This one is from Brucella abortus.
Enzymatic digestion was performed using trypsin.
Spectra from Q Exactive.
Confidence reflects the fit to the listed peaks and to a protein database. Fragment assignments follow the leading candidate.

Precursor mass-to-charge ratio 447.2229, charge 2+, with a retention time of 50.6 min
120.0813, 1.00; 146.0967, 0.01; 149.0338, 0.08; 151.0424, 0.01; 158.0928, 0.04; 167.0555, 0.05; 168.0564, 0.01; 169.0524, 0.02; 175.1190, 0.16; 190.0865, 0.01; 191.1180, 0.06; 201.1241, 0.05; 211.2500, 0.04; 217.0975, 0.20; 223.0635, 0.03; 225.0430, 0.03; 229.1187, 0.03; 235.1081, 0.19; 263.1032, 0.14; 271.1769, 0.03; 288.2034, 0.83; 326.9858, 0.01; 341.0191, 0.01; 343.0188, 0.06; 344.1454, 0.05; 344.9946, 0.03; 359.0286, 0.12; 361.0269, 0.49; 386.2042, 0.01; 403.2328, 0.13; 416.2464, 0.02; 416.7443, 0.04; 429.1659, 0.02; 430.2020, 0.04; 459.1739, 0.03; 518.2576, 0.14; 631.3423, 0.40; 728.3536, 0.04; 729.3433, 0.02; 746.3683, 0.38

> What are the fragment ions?
* 175.1190 = y1+
* 288.2034 = y2+
* 403.2328 = y3+
* 518.2576 = y4+
* 631.3423 = y5+
* 746.3683 = y6+
* 263.1032 = b2+
* 158.0928 = y1-NH3+
* 271.1769 = y2-NH3+
* 386.2042 = y3-NH3+
* 728.3536 = y6-H2O+
* 729.3433 = y6-NH3+
* 235.1081 = a2+
* 201.1241 = internal-DL-CO
* 229.1187 = internal-DL
* 344.1454 = internal-DLD
* 459.1739 = internal-DLDD
* 120.0813 = immonium F

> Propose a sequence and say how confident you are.
1. FDLDDIR	99%

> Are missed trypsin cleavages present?
No.

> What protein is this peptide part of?
Protein HflC (hflC, Q57CB2), residues 74 to 80.

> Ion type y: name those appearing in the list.
y1, y2, y3, y4, y5 and y6.

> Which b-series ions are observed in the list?
b2.